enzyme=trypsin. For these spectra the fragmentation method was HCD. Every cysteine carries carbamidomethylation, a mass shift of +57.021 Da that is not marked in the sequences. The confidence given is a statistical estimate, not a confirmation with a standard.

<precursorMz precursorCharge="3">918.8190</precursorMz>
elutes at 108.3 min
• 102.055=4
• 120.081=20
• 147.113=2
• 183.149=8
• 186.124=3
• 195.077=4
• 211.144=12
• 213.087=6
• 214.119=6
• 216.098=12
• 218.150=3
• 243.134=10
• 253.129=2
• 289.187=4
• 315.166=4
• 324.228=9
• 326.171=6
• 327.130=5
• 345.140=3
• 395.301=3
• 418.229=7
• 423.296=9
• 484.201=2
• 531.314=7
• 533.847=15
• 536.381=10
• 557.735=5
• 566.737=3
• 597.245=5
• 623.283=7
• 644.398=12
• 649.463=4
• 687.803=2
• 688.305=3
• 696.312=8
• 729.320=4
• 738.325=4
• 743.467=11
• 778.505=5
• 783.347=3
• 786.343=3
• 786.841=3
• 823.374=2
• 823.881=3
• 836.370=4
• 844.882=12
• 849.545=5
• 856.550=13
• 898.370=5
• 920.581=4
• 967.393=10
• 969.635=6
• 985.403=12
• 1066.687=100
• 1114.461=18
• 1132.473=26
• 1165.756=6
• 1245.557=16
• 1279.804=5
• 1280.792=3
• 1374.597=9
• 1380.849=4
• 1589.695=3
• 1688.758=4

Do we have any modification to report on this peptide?
Yes, it carries carbamylation on the N-terminus.

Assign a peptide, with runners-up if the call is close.
(+43.01)-AVMDHVSDSFLETNVPLLVLIEAAK
Chance of being right: 99%

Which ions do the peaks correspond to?
imm. E at 102.055, imm. F at 120.081, y1 at 147.113, internal-PL-CO at 183.149, a2 at 186.124, internal-PL at 211.144, b2 at 214.119, internal-TN at 216.098, y2 at 218.150, internal-LE at 243.134, y3 at 289.187, internal-TNV at 315.166, internal-PLL at 324.228, internal-ETN-H2O at 327.130, internal-ETN at 345.140, y4 at 418.229, internal-VPLL at 423.296, b9-H2O^2 at 484.201, y5 at 531.314, y10^2 at 533.847, internal-PLLVL at 536.381, b10-H2O^2 at 557.735, b10^2 at 566.737, b5 at 597.245, b11^2 at 623.283, y6 at 644.398, internal-PLLVLI at 649.463, b12^2 at 687.803, b12^2+i at 688.305, b6 at 696.312, b13-H2O^2 at 729.320, b13^2 at 738.325, y7 at 743.467, b7 at 783.347, b14-H2O^2 at 786.343, b14-NH3^2 at 786.841, b15-NH3^2 at 836.370, b15^2 at 844.882, y8 at 856.550, b8 at 898.370, b9-H2O at 967.393, y9 at 969.635, b9 at 985.403, y10 at 1066.687, b10-H2O at 1114.461, b10 at 1132.473, y11 at 1165.756, b11 at 1245.557, y12 at 1279.804, b12 at 1374.597, y13 at 1380.849, b14 at 1589.695, b15 at 1688.758

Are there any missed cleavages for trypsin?
No missed cleavages.

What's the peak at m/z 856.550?
You are looking at y8 at m/z 856.550, which corresponds to the last 8 residues (LVLIEAAK), charge 1+.